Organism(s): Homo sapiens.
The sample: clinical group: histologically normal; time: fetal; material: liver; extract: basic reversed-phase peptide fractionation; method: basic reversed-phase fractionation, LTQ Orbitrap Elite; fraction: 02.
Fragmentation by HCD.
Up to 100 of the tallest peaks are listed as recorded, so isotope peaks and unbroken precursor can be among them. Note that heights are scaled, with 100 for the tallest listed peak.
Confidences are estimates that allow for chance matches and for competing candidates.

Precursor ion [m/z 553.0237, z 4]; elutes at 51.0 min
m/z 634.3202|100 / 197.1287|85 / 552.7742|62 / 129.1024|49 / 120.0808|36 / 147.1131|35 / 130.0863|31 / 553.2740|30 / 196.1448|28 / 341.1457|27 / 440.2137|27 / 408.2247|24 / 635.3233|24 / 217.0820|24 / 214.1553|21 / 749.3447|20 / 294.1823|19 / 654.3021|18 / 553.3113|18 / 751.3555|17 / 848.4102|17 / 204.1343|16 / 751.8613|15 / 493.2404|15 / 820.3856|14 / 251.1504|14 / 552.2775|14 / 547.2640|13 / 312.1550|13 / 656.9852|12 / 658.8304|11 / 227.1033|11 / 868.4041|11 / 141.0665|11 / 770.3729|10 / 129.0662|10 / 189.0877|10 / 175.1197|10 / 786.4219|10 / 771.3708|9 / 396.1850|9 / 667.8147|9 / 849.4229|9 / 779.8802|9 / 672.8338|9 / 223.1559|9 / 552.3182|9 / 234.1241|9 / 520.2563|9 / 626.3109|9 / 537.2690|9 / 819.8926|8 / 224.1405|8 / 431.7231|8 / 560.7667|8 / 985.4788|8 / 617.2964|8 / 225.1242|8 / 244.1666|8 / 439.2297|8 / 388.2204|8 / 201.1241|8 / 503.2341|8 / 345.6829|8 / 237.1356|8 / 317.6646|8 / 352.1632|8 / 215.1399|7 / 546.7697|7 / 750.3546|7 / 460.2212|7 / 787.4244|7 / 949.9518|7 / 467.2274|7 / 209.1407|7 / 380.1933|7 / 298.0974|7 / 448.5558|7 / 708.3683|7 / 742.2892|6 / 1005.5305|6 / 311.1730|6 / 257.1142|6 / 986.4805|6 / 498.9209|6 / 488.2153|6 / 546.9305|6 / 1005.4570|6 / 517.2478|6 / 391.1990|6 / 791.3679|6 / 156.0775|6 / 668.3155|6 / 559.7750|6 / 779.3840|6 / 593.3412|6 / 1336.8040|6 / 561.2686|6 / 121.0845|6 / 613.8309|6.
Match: QLSELHC(cam)DKLHVDPENFK
Estimated confidence: 99%
Alternative assignments: none
Mods: carbamidomethylation on C7
Calculated monoisotopic mass: 2208.0634 Da
Mass error: +1.1 ppm
Explained intensity: 57%
Stretches of unproven order: Q1-L5, K9-L10
Fragment annotation:
y1 147.1131
y2 294.1823
y3 408.2247
y4 537.2690
y5 634.3202
y5++ 317.6646
y6 749.3447
y7 848.4102
y8 985.4788
y8++ 493.2404
y10++ 613.8309
y12++ 751.3555
y13++ 819.8926
y13+++ 546.9305
b6 708.3683
b7 868.4041
y1-H2O 129.1024
y1-NH3 130.0863
y3-NH3 391.1990
y5-NH3 617.2964
b2-H2O 224.1405
b2-NH3 225.1242
b3-H2O 311.1730
b3-NH3 312.1550
b4-H2O 440.2137
b6-H2O++ 345.6829
b9-H2O++ 547.2640
b11-NH3++ 672.8338
b13-H2O++ 779.3840
b13-NH3++ 779.8802
b16-NH3++ 949.9518
a2 214.1553
SE-CO internal 189.0877
LS internal 201.1241
HV-CO internal 209.1407
SE internal 217.0820
LH-CO internal 223.1559
PE internal 227.1033
HV internal 237.1356
LH internal 251.1504
HC(cam) internal 298.0974
PEN internal 341.1457
HVD internal 352.1632
ELH internal 380.1933
SELH internal 467.2274
PENF internal 488.2153
C(cam)DKL internal 517.2478
immonium F 120.0808
immonium F isotope 121.0845
y5 isotope 635.3233
y6 isotope 750.3546
y12++ isotope 751.8613
y8 isotope 986.4805